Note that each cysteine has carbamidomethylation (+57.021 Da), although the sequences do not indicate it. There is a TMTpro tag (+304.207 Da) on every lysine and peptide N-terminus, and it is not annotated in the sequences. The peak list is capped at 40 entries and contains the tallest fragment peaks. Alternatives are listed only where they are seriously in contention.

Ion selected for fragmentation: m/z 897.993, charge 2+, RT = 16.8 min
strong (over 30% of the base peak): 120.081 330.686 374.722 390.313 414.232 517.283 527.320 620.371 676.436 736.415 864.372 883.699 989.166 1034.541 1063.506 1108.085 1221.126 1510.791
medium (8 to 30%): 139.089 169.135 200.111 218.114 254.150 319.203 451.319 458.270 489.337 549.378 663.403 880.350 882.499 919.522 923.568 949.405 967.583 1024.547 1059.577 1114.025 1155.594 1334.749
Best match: LAMQEFMILPVGAA (0.99)
PTMs: only the fixed ones
Calculated monoisotopic mass: 1793.9744 Da
Explained intensity: 26%
Bonds covered: 7 of 13
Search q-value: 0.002
Protein's organism: Homo sapiens
Neutral mass: 1793.971 Da
Order not fixed by the main ion series: L1-A2, Q4-F6, P10-V11, G12-A14
Fragment matches:
ion	m/z
y3	218.114
y5	414.232
y6	527.320
b2	489.337
b3	620.371
b6	1024.547
b7	1155.594
internal PVG	254.150
immonium F	120.081

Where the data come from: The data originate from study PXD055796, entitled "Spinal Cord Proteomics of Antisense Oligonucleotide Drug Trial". The material is from Homo sapiens. Experimental condition: run type: fraction series; material: spinal cord tissue; extract: high-pH reversed-phase peptide fraction; fraction: 23. Peptides were generated by digestion with trypsin. The instrument was Orbitrap Astral, and the fragmentation method was HCD.